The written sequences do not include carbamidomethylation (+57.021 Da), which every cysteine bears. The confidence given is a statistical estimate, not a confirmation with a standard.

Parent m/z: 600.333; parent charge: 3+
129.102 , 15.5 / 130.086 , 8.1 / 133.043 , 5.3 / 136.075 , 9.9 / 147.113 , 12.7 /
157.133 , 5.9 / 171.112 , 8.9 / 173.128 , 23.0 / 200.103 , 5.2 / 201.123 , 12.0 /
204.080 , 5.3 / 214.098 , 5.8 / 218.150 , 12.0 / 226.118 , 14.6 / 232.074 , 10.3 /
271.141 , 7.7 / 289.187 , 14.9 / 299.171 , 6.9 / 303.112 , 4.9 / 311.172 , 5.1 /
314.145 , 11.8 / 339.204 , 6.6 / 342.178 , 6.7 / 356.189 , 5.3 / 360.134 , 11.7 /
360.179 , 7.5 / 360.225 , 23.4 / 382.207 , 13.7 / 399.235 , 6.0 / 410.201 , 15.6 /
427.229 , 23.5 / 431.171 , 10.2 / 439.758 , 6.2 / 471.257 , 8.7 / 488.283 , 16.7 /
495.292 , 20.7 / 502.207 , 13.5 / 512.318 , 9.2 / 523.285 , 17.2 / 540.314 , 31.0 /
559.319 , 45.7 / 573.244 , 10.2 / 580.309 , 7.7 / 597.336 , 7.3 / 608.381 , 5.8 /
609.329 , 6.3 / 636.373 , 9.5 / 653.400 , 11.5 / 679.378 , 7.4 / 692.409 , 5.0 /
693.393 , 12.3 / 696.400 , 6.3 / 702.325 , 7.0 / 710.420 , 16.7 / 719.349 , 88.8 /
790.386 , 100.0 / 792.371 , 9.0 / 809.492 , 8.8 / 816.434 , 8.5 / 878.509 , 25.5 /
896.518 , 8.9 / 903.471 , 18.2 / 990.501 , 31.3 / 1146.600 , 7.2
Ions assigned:
* 147.113 = y_1
* 218.150 = y_2
* 289.187 = y_3
* 360.225 = y_4
* 488.283 = y_5
* 559.319 = y_6
* 719.349 = y_7
* 360.179 = y_7++
* 790.386 = y_8
* 903.471 = y_9
* 990.501 = y_10
* 1146.600 = y_12
* 171.112 = b_2
* 356.189 = b_4
* 427.229 = b_5
* 540.314 = b_6
* 653.400 = b_7
* 710.420 = b_8
* 809.492 = b_9
* 896.518 = b_10
* 129.102 = y_1-H2O
* 130.086 = y_1-NH3
* 201.123 = y_2-NH3
* 471.257 = y_5-NH3
* 702.325 = y_7-NH3
* 410.201 = b_5-NH3
* 523.285 = b_6-NH3
* 636.373 = b_7-NH3
* 692.409 = b_8-H2O
* 693.393 = b_8-NH3
* 878.509 = b_10-H2O
* 399.235 = a_5
* 512.318 = a_6
* 200.103 = internal AQ
* 204.080 = internal AC-CO
* 232.074 = internal AC
* 271.141 = internal AQA
* 299.171 = internal NAI
* 303.112 = internal ACA
* 314.145 = internal GANA
* 342.178 = internal AQAA
* 360.134 = internal CAQ
* 431.171 = internal ACAQ
* 133.043 = Imm-C(cam)
Best match: LGANAILGVSLACAQAAAK (confident, 99%)
Modified residues: only the fixed ones
Elemental formula: C77H135N23O24S
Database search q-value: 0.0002
Source protein: Enolase (eno, D8E0G3)
Species: Segatella baroniae
Stretches of unproven order: L1-G2, A3-N4

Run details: The sample was taken from Segatella baroniae B14. Proteolysis: trypsin. Acquisition details: instrument Q Exactive HF, fragmentation HCD.